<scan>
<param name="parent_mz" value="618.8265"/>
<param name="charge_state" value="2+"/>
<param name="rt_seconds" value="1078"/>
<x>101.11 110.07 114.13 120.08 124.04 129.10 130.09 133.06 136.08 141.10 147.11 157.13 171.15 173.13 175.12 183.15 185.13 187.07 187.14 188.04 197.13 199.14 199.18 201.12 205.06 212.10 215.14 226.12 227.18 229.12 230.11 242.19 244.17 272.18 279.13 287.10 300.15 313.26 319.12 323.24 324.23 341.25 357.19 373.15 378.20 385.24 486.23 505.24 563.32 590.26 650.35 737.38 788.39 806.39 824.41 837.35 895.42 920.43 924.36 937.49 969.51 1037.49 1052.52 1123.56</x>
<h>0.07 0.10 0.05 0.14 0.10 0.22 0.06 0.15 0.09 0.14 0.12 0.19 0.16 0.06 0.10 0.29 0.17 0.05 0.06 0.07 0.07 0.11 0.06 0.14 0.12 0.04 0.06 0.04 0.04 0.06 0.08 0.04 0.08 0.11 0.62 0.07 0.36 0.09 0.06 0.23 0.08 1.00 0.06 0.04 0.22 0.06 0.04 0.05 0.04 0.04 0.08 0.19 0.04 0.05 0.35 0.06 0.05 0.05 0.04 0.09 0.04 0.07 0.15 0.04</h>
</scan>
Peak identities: b3 at 300.15, y8 at 824.41, a2 at 157.13, y7 at 737.38, b2 at 185.13, y10 at 1052.52, y1 at 175.12, y9 at 937.49, y6 at 650.35, y5 at 563.32, y11 at 1123.56
Possible sequences:
- LADLSSSTSVTR (confidence 0.99)
Formula: C50H89N15O21 | Precursor mass error: +2.2 ppm | Backbone bonds with an ion: 8 of 11 | Observed mass: 1235.638 Da | Order not shown by the fragments: T8-T11

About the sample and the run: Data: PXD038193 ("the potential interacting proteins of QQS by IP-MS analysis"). Origin (species): Arabidopsis thaliana. Experimental condition: material: anthers; time: flower stage 12-15; genotype: QQS overexpression (35S:QQS-Flag); extract: anti-FLAG immunoprecipitation. Enzyme used for proteolysis: trypsin. Instrument: LTQ (fragmentation by HCD).